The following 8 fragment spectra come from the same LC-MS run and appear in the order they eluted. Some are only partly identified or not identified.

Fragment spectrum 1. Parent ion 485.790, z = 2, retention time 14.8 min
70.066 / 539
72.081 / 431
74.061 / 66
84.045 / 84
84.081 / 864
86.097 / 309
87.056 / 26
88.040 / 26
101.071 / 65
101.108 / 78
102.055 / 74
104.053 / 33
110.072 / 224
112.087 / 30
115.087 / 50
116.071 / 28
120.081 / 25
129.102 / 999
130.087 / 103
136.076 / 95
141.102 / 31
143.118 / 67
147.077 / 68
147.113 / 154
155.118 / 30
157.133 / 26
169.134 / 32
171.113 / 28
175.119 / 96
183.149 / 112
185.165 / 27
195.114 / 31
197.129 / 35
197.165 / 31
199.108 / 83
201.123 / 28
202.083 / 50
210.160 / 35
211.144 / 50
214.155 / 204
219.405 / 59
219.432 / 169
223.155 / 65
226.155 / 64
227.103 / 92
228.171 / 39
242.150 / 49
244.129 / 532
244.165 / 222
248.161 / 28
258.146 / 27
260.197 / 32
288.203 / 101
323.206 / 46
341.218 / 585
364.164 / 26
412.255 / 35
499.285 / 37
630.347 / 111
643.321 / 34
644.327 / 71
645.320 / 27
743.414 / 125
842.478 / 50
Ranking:
* KVIMSAPPK, 99%
Calculated mass: 969.5681 Da
Intensity explained: 60%
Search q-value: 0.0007
Order not shown by the fragments: I3-M4
Assigned peaks: 70.066 -> Imm-P, 72.081 -> Imm-V, 84.081 -> Imm-K-NH3, 86.097 -> Imm-L/I, 101.108 -> a1, 104.053 -> Imm-M, 129.102 -> y1-H2O, 130.087 -> y1-NH3, 147.113 -> y1, 210.160 -> b2-H2O, 211.144 -> b2-NH3, 226.155 -> y2-H2O, 228.171 -> b2, 244.165 -> y2, 323.206 -> y3-H2O, 341.218 -> y3, 412.255 -> y4, 499.285 -> y5, 743.414 -> y7, 842.478 -> y8

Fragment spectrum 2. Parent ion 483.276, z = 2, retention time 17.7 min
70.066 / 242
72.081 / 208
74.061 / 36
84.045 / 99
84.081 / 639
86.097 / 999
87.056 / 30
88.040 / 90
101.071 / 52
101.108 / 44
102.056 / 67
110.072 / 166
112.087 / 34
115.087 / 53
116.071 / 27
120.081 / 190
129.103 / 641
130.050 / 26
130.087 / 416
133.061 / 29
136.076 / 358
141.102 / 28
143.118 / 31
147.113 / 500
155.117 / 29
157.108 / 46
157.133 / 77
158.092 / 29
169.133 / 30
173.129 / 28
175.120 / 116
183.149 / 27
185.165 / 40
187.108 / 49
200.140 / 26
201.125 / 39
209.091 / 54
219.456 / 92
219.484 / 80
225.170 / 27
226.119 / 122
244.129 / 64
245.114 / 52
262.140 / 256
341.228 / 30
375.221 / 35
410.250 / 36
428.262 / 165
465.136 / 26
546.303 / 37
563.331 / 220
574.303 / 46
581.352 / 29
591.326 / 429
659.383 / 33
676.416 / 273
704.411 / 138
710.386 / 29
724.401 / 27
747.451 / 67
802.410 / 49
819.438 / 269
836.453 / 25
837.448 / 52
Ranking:
* KNGKYLDK, 98%
Calculated mass: 964.5342 Da
Intensity explained: 71%
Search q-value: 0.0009
Order not shown by the fragments: N2-K4
Assigned peaks: 84.081 -> Imm-K-NH3, 86.097 -> Imm-L/I, 87.056 -> Imm-N, 88.040 -> Imm-D, 101.108 -> a1, 129.103 -> y1-H2O, 130.087 -> y1-NH3, 136.076 -> Imm-Y, 147.113 -> y1, 226.119 -> b2-NH3, 244.129 -> y2-H2O, 245.114 -> y2-NH3, 262.140 -> y2, 375.221 -> y3, 410.250 -> b4-H2O, 428.262 -> b4, 563.331 -> a5, 574.303 -> b5-NH3, 591.326 -> b5, 676.416 -> a6, 704.411 -> b6, 802.410 -> b7-NH3, 819.438 -> b7, 837.448 -> y7

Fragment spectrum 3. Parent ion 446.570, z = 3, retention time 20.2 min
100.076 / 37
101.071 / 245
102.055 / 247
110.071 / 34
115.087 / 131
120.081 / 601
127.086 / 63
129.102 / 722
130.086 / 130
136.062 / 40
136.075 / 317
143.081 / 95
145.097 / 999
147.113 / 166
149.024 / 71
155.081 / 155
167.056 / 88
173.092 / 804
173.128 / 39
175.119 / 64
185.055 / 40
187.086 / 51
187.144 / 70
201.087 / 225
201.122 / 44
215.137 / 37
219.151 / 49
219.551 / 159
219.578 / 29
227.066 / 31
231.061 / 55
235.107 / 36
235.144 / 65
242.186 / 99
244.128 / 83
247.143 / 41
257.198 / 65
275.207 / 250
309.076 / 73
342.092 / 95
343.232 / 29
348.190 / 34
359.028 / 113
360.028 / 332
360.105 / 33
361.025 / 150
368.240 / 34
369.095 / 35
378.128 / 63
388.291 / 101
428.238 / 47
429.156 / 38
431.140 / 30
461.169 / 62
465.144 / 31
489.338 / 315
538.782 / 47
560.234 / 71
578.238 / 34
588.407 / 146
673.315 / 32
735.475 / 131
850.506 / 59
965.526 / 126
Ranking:
* DKEDIKIYADK, 55%
Assigned peaks: 102.055 -> Imm-E, 129.102 -> y1-H2O, 130.086 -> y1-NH3, 136.075 -> Imm-Y, 147.113 -> y1, 187.086 -> b3^2+, 244.128 -> b2, 538.782 -> b9^2+, 850.506 -> y7, 965.526 -> y8
Another precursor seems to contribute: TAAENDFVTLKK (3+), giving 173.092 -> b2, 275.207 -> y2, 388.291 -> y3, 489.338 -> y4, 588.407 -> y5, 735.475 -> y6

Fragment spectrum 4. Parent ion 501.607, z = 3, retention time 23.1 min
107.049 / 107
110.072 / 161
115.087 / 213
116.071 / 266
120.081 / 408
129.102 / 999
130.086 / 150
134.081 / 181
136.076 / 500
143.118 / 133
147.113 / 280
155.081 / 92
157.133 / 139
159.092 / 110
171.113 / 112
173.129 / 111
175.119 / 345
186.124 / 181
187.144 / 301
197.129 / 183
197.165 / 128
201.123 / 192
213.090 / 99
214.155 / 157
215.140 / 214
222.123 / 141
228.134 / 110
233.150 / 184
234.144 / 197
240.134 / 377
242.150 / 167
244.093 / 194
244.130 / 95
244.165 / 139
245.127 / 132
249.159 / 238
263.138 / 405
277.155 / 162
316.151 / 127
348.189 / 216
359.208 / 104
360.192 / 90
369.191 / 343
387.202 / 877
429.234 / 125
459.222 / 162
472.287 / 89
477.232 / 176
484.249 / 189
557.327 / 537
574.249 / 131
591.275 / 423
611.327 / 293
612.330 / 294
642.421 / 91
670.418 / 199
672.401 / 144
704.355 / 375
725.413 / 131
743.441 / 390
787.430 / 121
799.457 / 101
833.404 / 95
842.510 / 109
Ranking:
* KILSDIELNENSK, 99%
Calculated mass: 1501.7988 Da
Intensity explained: 31%
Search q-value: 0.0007
Source protein: Phosphoethanolamine N-methyltransferase (PMT, Q8IDQ9)
Protein's organism: Plasmodium falciparum
Order not shown by the fragments: K1-D5
Assigned peaks: 129.102 -> y1-H2O, 130.086 -> y1-NH3, 147.113 -> y1, 234.144 -> y2, 316.151 -> int(LSD), 348.189 -> y3, 429.234 -> int(ILSD), 459.222 -> y4-H2O, 477.232 -> y4, 557.327 -> b5, 574.249 -> y5-NH3, 591.275 -> y5, 642.421 -> a6, 670.418 -> b6, 704.355 -> y6, 799.457 -> b7, 833.404 -> y7

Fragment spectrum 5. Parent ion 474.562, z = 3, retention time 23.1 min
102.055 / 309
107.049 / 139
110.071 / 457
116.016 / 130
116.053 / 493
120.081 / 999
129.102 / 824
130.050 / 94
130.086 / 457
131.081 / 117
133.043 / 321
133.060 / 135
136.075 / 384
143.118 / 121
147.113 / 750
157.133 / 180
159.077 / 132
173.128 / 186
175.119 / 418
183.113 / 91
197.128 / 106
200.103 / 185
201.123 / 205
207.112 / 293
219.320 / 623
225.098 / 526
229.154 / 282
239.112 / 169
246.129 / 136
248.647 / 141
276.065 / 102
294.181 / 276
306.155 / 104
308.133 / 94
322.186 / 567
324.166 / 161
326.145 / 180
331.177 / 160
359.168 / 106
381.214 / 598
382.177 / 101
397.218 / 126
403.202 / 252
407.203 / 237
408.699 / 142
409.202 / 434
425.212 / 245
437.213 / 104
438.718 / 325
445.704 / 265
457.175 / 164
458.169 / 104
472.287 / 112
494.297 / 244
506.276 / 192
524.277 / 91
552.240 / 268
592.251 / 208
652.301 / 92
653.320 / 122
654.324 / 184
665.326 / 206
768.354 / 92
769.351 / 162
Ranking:
* VSHTVEDC[+57.0215]LSFK, 99%
Calculated mass: 1420.6657 Da
Intensity explained: 45%
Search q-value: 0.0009
Source protein: Complement C3 (C3, Q2UVX4)
Protein's organism: Bos taurus
Order not shown by the fragments: V1-H3
Assigned peaks: 102.055 -> Imm-E, 110.071 -> Imm-H, 120.081 -> Imm-F, 129.102 -> y1-H2O, 130.086 -> y1-NH3, 133.043 -> Imm-C(cam), 147.113 -> y1, 294.181 -> y2, 306.155 -> b3-H2O, 308.133 -> int(SHT-H2O), 324.166 -> b3, 326.145 -> int(SHT), 381.214 -> y3, 397.218 -> a4, 407.203 -> b4-H2O, 425.212 -> b4, 494.297 -> y4, 506.276 -> b5-H2O, 524.277 -> b5, 653.320 -> b6, 654.324 -> y5, 768.354 -> b7, 769.351 -> y6

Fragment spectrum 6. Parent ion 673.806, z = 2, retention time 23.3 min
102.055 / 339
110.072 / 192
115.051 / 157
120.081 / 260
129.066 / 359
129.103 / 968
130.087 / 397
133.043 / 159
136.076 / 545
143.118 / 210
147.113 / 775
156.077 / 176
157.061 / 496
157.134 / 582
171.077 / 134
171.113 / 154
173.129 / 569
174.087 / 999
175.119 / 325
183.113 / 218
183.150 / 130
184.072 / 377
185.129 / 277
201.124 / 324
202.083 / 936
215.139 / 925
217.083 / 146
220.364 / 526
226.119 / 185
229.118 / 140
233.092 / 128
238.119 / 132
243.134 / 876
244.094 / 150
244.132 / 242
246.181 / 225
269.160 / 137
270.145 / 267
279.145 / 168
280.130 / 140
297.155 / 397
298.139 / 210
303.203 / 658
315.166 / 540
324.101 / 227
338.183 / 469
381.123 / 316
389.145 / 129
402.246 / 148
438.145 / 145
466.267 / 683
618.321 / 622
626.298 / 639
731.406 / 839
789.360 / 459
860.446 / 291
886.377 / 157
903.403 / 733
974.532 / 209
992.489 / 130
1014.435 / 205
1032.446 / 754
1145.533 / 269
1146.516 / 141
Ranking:
* NSLENYC[+57.0215]YGVK, 99%
Calculated mass: 1345.5973 Da
Intensity explained: 64%
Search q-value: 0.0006
Order not shown by the fragments: N1-S2
Assigned peaks: 102.055 -> Imm-E, 129.103 -> y1-H2O, 130.087 -> y1-NH3, 133.043 -> Imm-C(cam), 136.076 -> Imm-Y, 147.113 -> y1, 173.129 -> int(SL-CO), 174.087 -> a2, 183.113 -> int(SL-H2O), 184.072 -> b2-H2O, 201.124 -> int(SL), 202.083 -> b2, 215.139 -> int(LE-CO), 243.134 -> int(LE), 244.094 -> int(EN), 246.181 -> y2, 297.155 -> b3-H2O, 298.139 -> b3-NH3, 303.203 -> y3, 315.166 -> b3, 324.101 -> int(YC[+57.0215]), 381.123 -> int(C[+57.0215]YG), 438.145 -> int(NYC[+57.0215]), 466.267 -> y4, 626.298 -> y5, 789.360 -> y6, 886.377 -> y7-NH3, 903.403 -> y7, 1014.435 -> y8-H2O, 1032.446 -> y8, 1145.533 -> y9

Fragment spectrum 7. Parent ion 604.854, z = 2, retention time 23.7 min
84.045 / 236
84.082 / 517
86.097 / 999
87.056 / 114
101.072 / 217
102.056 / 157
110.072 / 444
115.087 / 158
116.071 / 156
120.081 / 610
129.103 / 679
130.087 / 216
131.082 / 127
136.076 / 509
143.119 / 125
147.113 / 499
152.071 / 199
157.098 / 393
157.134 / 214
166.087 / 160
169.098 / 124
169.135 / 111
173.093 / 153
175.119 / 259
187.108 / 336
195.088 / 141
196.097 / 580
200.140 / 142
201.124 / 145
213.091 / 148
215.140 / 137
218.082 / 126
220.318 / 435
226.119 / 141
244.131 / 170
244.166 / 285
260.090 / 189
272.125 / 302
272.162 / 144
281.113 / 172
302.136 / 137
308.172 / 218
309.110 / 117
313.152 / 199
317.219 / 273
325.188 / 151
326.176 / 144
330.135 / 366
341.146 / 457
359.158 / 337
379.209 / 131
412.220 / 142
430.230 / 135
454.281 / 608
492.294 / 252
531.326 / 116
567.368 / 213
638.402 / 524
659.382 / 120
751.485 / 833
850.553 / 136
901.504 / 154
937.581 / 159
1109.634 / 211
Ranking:
* VGDSVIAIHGIK, 99%
Calculated mass: 1207.6925 Da
Intensity explained: 54%
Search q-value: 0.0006
Source protein: Pyruvate kinase (PF3D7_0626800, C6KTA4)
Protein's organism: Plasmodium falciparum
Order not shown by the fragments: G10-I11
Assigned peaks: 84.082 -> Imm-K-NH3, 86.097 -> Imm-L/I, 110.072 -> Imm-H, 129.103 -> a2, 130.087 -> y1-NH3, 147.113 -> y1, 157.098 -> b2, 169.098 -> int(SV-H2O), 187.108 -> int(SV), 195.088 -> int(HG), 244.131 -> a3, 260.090 -> int(GDS), 272.125 -> b3, 302.136 -> int(DSV), 308.172 -> int(IHG), 317.219 -> y3, 341.146 -> b4-H2O, 359.158 -> b4, 379.209 -> int(AIHG), 454.281 -> y4, 567.368 -> y5, 638.402 -> y6, 751.485 -> y7, 850.553 -> y8, 937.581 -> y9, 1109.634 -> y11

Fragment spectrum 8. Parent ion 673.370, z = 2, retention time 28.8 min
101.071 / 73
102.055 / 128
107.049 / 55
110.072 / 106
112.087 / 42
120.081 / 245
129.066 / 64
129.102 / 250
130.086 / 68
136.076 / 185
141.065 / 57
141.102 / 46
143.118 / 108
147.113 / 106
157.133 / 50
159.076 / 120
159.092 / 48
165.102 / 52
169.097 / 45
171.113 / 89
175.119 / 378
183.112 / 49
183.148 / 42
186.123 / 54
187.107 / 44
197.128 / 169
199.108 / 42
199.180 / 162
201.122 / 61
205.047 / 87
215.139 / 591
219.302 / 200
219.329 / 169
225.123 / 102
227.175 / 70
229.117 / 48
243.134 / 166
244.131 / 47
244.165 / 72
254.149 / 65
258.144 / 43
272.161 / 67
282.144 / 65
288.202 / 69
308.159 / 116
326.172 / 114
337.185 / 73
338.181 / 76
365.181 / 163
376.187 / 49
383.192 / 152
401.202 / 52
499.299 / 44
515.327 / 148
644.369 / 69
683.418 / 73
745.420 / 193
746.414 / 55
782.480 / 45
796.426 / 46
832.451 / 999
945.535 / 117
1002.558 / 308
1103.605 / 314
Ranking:
* ELTGISTENIIR, 99%
Calculated mass: 1344.7249 Da
Intensity explained: 60%
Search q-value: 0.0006
Source protein: Cullin-like protein, putative (PF3D7_0629800, C6KTD3)
Protein's organism: Plasmodium falciparum
Order not shown by the fragments: E1-L2, N9-I10
Assigned peaks: 102.055 -> a1, 112.087 -> Imm-R-NH3, 141.065 -> int(TG-H2O), 143.118 -> int(GI-CO), 159.076 -> int(TG), 171.113 -> int(GI), 175.119 -> y1, 183.112 -> int(IS-H2O), 199.180 -> int(II-CO), 201.122 -> int(IS), 215.139 -> a2, 225.123 -> b2-H2O, 227.175 -> int(II), 243.134 -> b2, 254.149 -> int(LTG-H2O), 258.144 -> int(GIS), 272.161 -> int(LTG), 288.202 -> y2, 326.172 -> b3-H2O, 383.192 -> b4-H2O, 401.202 -> b4, 515.327 -> y4, 644.369 -> y5, 745.420 -> y6, 832.451 -> y7, 945.535 -> y8, 1002.558 -> y9, 1103.605 -> y10

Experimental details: Biological source: Plasmodium falciparum D10. The study characterises the NEDD8 homolog of the malaria parasite Plasmodium falciparum and asks which parasite proteins it is conjugated to. Parasites expressing HA-tagged PfNEDD8 and wild type parasites were lysed and immunoprecipitated with anti-HA antibodies, and the eluates were analysed by LC-MS/MS, with the wild type immunoprecipitate serving as the non-specific control. Recorded for this sample: strain: D10; material: asexual erythrocytic stage parasites (saponin-isolated); genotype: expressing HA-tagged PfNEDD8; treatment: anti-HA immunoprecipitation; medium: RPMI1640-albumax in human erythrocytes; time: asynchronous culture; extract: anti-HA immunoprecipitate, in-gel trypsin digest. The proteins were cleaved with trypsin. The measurements used Q Exactive HF as the mass spectrometer and HCD for fragmentation.